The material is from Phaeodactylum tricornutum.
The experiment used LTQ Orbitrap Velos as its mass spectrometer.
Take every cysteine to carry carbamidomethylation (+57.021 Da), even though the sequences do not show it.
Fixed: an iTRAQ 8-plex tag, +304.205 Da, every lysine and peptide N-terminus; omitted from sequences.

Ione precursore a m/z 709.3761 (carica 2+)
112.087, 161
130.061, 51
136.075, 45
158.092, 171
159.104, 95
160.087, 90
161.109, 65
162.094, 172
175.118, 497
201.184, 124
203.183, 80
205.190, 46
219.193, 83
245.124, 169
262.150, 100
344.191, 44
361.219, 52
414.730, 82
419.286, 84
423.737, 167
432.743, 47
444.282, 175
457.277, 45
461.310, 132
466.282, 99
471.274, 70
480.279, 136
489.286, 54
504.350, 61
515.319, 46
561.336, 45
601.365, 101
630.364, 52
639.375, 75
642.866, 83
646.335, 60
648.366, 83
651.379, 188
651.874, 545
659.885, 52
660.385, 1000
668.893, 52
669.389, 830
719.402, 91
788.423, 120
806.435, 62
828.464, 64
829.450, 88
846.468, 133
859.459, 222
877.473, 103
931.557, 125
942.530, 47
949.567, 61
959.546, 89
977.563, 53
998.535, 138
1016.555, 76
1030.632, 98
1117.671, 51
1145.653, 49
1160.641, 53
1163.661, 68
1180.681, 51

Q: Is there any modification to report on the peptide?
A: Yes. Mods: phosphorylation on S3.

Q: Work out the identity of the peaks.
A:
- 175.118: y1+ +R
- 262.150: y2+ +S
- 361.219: y3+ +V
- 561.336: y5+ +SL
- 648.366: y6+ +S
- 719.402: y7+ +A
- 461.310: b1+ +R
- 158.092: y1-NH3+
- 245.124: y2-NH3+
- 344.191: y3-NH3+
- 457.277: y4-NH3+
- 630.364: y6-H2O+
- 788.423: y8-H3PO4+
- 859.459: y9-H3PO4+
- 515.319: b2-NH3+
- 601.365: b3-H3PO4+
- 846.468: b6-H3PO4+
- 423.737: b6-H3PO4++
- 959.546: b7-H3PO4+
- 480.279: b7-H3PO4++
- 1145.653: b9-H3PO4+
- 504.350: a2+
- 660.385: prec-H3PO4++
- 112.087: Imm-R-NH3

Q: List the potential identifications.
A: RAS[Phospho]ASSLVSR (confidence 90%); RASAS[Phospho]SLVSR (confidence 10%)

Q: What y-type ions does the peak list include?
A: y1, y2, y3, y5, y6 and y7.

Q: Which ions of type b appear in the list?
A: b1.

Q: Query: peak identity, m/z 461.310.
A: Peak m/z 461.310 -> b1+: the first residue (R), charge 1+.